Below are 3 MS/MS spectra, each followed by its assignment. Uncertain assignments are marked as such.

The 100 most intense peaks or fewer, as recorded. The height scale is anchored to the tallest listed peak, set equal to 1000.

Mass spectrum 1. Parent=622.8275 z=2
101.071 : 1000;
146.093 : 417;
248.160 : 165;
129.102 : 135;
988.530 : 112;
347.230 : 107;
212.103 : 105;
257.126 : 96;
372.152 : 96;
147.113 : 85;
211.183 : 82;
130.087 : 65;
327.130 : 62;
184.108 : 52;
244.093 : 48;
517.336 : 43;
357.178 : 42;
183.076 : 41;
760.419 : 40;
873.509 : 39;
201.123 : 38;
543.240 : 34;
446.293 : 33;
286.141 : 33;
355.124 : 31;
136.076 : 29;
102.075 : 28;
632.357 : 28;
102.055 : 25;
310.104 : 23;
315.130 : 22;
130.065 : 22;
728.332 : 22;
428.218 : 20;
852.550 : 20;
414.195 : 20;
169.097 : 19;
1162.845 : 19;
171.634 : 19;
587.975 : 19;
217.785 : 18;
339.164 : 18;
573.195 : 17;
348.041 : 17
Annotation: 101.071 = a1; 248.160 = y2; 129.102 = y1-H2O; 988.530 = y9; 347.230 = y3; 257.126 = b2; 372.152 = b3; 147.113 = y1; 130.087 = y1-NH3; 244.093 = internal QD; 517.336 = y5; 357.178 = internal QDL; 760.419 = y7; 873.509 = y8; 201.123 = internal VT; 446.293 = y4; 286.141 = internal DAV; 355.124 = b3-NH3; 102.075 = a1 13C; 632.357 = y6; 315.130 = internal QDA; 728.332 = b6; 428.218 = internal LQDA; 414.195 = internal QDAV
Rank 1: [+57.0215]-AQDLQDAVVTK
Est. probability: 75%
Lower-ranked matches: another sequence or form (prob. 25%)
Observed mass: 1243.640 Da

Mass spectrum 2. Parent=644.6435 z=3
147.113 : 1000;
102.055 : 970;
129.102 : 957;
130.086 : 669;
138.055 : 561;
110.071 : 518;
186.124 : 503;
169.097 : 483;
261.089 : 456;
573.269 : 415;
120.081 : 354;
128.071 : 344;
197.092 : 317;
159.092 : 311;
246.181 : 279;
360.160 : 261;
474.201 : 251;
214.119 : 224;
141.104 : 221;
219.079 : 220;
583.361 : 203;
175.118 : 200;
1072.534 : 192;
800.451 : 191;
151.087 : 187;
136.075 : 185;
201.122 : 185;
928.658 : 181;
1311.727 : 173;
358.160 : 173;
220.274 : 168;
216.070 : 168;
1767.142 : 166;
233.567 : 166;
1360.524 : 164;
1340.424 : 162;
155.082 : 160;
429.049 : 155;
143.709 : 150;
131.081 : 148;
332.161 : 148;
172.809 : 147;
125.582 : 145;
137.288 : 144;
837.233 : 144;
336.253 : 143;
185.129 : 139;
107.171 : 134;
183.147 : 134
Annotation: 147.113 = y1; 102.055 = immonium E; 129.102 = y1-H2O; 130.086 = y1-NH3; 110.071 = immonium H; 261.089 = b2; 573.269 = b5; 159.092 = immonium W; 246.181 = y2; 360.160 = b3; 474.201 = b4; 583.361 = y5; 1072.534 = y9; 332.161 = a3
Rank 1: [+42.0106]-MSVNVESAESSWHTVVK
Est. probability: 90%
Calculated mass: 1930.9095 Da
Bonds covered: 8 of 16
Taxon: Cupriavidus necator
Observed mass: 1930.909 Da
Order taken from the database: M1-S2, E6-A8, E9-W12, H13-V15

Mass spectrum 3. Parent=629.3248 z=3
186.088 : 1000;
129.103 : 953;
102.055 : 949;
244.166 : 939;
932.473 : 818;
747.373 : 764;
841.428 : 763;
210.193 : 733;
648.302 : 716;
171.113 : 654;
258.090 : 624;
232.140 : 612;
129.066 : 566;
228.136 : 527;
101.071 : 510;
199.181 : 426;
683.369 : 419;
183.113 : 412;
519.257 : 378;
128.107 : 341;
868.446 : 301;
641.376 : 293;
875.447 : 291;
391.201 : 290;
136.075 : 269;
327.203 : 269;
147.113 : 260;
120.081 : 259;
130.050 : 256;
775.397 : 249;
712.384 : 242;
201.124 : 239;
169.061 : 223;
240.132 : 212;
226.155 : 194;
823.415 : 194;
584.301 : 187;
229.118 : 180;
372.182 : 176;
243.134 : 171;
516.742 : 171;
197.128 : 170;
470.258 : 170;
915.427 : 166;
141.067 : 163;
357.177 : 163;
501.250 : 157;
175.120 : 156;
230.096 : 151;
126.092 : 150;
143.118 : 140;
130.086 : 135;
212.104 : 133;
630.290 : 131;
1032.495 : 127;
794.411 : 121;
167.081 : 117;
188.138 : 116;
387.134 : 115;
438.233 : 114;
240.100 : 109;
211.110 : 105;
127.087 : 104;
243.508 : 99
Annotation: 129.103 = y1-H2O; 102.055 = immonium E; 244.166 = y2; 747.373 = y6; 841.428 = b7; 648.302 = y5; 101.071 = immonium Q; 683.369 = y6-CH4SO; 519.257 = y4; 128.107 = a1; 868.446 = y8-CH4SO; 391.201 = y3; 327.203 = y3-CH4SO; 147.113 = y1; 712.384 = b6; 226.155 = y2-H2O; 823.415 = b7-H2O; 584.301 = y5-CH4SO; 470.258 = b4; 915.427 = y8-NH3; 357.177 = internal QVE; 501.250 = y4-H2O; 130.086 = y1-NH3
Rank 1: [+42.0106]-LKADLEEIGQVEQM[+15.9949]PK
Est. probability: 85%
Lower-ranked matches: another sequence or form (prob. 15%)
Calculated mass: 1884.9503 Da
Bonds covered: 9 of 15
Taxon: Cupriavidus necator
Observed mass: 1884.953 Da
Order taken from the database: L1-D4, L5-E6, I8-Q10

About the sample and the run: The sample derives from Cupriavidus necator H16. Protease used: trypsin. Acquisition instrument: Q Exactive HF. Peaks come from MaxQuant's processed lists, in which most multiply charged fragments are given as 1+.